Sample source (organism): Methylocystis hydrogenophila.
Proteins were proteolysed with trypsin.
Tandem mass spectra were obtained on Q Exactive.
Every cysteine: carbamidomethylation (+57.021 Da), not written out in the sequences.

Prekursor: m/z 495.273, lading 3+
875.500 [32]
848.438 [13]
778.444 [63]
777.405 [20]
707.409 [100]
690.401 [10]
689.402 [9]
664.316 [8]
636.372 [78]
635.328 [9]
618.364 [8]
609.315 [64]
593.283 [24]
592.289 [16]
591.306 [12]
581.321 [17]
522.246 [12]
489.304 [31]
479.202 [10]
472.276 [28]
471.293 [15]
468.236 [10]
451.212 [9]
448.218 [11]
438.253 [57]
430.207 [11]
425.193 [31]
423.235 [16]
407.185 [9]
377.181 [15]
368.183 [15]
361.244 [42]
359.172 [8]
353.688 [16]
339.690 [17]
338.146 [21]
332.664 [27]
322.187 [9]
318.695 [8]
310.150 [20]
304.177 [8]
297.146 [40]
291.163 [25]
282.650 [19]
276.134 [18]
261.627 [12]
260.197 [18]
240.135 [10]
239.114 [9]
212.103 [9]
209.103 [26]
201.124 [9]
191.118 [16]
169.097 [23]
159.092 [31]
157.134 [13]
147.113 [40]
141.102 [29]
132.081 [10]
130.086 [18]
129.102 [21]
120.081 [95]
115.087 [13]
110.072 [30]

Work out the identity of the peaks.
m/z 110.072: immonium H
m/z 120.081: immonium F
m/z 129.102: y1-H2O
m/z 130.086: y1-NH3
m/z 141.102: int(PA-CO)
m/z 147.113: y1
m/z 159.092: immonium W
m/z 169.097: int(PA)
m/z 209.103: int(HA)
m/z 239.114: int(TH)
m/z 240.135: int(PAA)
m/z 260.197: y2
m/z 276.134: int(FQ)
m/z 310.150: int(THA)
m/z 322.187: int(HAL)
m/z 353.688: b6^2
m/z 359.172: int(FQT-H2O)
m/z 361.244: y3
m/z 377.181: int(FQT)
m/z 407.185: b3-H2O
m/z 423.235: int(THAL)
m/z 425.193: b3
m/z 438.253: y8^2
m/z 448.218: int(AFQT)
m/z 471.293: y4-H2O
m/z 472.276: y4-NH3
m/z 489.304: y4
m/z 581.321: a5
m/z 591.306: b5-H2O
m/z 609.315: b5
m/z 618.364: y5-H2O
m/z 636.372: y5
m/z 689.402: y6-H2O
m/z 707.409: y6
m/z 777.405: b7
m/z 778.444: y7
m/z 848.438: b8
m/z 875.500: y8

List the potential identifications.
WTHALPAAFQTLK
Match probability: 99%

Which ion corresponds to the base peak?
The ion observed at m/z 707.409 is y6. It represents the last 6 residues (AFQTLK), charge 1+.

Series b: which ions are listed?
b3, b5, b6, b7 and b8.